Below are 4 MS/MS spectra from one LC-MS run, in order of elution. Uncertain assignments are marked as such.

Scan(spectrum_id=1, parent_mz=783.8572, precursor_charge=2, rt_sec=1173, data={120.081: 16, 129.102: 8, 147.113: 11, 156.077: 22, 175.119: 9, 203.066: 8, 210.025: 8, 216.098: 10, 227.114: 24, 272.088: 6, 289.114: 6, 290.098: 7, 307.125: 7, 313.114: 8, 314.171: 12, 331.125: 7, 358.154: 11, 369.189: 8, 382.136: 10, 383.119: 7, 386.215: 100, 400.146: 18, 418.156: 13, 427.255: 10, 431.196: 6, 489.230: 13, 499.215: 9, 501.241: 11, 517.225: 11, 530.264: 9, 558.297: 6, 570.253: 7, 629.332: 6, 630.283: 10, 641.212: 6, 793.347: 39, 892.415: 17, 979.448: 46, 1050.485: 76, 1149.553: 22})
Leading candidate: SN(+0.98)SQVASVYEDPNR (confidence 99%)
Mods: deamidation on N2 | Protein: Inactive protein-arginine deiminase type-6 (PADI6, Q6TGC4) | Location: 339-352 | Taxon: Homo sapiens | Neutral mass: 1565.700 Da | Stretches of unproven order: S1-N2, P12-N13
Interpreted peaks: 175.12 y1; 203.07 b2; 216.10 internal-SQ; 272.09 b3-H2O; 290.10 b3; 313.11 internal-N(+0.98)SQ-H2O; 331.13 internal-N(+0.98)SQ; 369.19 y3-NH3; 386.22 y3; 400.15 b4-H2O; 418.16 b4; 489.23 a5; 499.22 b5-H2O; 501.24 y4; 517.23 b5; 570.25 b6-H2O; 630.28 y5; 793.35 y6; 892.42 y7; 979.45 y8; 1050.49 y9; 1149.55 y10

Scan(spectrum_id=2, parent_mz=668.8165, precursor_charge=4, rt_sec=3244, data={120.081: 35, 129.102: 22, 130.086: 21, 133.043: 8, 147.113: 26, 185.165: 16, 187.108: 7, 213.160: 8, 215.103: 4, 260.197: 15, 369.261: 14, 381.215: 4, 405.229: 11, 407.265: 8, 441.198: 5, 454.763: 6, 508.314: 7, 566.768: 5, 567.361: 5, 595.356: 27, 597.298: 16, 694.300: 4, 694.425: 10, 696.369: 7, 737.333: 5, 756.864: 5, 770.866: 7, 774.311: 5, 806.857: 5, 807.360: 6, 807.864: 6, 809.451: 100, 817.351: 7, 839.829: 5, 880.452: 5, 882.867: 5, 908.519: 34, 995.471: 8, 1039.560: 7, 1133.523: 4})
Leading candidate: unknown
Neutral mass: 2671.237 Da

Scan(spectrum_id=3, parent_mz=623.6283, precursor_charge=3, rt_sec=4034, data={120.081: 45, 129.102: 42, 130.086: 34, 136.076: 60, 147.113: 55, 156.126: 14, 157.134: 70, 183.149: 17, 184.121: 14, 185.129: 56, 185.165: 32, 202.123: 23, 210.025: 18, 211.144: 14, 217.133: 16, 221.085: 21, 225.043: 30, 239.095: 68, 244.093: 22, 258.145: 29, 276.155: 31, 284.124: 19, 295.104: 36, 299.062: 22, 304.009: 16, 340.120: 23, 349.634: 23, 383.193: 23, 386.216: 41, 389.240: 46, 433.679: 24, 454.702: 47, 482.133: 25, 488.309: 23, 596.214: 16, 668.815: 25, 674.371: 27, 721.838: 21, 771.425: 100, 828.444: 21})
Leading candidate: LAQDPFPLYPGEVLEK, carrying an iron(III) ion in place of three protons (+52.911 Da) at an undetermined site (confidence 40%)
Neutral mass: 1867.863 Da
Interpreted peaks: 120.08 imm. F; 129.10 y1-H2O; 130.09 y1-NH3; 136.08 imm. Y; 147.11 y1; 157.13 a2; 183.15 internal-PL-CO; 185.13 b2; 211.14 internal-PL; 258.15 y2-H2O; 276.16 y2; 284.12 internal-PGE; 383.19 internal-PGEV; 386.22 y7++; 389.24 y3; 488.31 y4; 674.37 y6; 771.43 y7

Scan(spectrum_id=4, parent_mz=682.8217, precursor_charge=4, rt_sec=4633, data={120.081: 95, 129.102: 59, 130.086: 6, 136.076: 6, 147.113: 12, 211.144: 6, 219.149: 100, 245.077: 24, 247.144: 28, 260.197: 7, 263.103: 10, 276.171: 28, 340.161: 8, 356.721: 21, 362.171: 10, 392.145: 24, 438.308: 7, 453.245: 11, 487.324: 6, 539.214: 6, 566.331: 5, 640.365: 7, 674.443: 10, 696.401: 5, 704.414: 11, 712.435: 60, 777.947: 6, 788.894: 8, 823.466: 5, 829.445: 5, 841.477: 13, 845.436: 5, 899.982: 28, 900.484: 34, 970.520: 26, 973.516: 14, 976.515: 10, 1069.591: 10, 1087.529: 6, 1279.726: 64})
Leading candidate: no confident match
Neutral mass: 2727.258 Da

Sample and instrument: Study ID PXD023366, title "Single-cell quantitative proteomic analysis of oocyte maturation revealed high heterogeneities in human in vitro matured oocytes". This one is from Homo sapiens. Single-cell label-free proteomics compared human oocytes at the germinal vesicle (immature) stage with metaphase II oocytes matured in vitro or in vivo, to describe protein changes during maturation and heterogeneity of in vitro matured oocytes. Several oocytes were often taken from the same donor. Conditions of this sample: material: oocyte (single cell); time: germinal vesicle stage; treatment: none (immature). Digestion of the proteins employed trypsin. Instrument: Q Exactive HF, HCD.